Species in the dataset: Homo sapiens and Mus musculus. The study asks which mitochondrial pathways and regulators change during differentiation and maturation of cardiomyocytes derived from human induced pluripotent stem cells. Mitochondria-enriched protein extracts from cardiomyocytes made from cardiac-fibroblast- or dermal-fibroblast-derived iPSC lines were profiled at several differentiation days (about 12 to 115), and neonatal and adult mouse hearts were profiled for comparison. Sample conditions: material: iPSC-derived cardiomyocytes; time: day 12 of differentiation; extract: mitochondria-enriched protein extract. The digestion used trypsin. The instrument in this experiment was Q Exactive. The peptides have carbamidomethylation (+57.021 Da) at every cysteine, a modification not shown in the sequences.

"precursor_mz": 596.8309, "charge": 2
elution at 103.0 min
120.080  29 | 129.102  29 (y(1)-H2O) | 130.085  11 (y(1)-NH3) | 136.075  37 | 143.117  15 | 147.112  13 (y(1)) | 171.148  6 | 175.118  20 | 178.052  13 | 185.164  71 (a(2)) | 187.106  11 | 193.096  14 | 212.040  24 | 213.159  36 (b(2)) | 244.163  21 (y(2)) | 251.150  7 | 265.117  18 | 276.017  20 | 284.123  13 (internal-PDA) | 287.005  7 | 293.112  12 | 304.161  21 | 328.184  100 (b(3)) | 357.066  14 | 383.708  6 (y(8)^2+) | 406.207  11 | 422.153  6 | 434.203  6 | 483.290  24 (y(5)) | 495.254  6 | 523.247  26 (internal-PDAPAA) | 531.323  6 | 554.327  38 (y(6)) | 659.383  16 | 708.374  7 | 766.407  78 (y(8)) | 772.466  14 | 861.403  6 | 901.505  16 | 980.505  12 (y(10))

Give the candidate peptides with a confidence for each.
VIDVPDAPAAPK
Estimated probability: 0.99

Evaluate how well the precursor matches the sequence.
The calculated m/z equals 596.8322; accordingly, the error equals -2.3 ppm.

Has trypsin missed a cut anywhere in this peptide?
No missed cleavages.

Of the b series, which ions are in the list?
b2 and b3.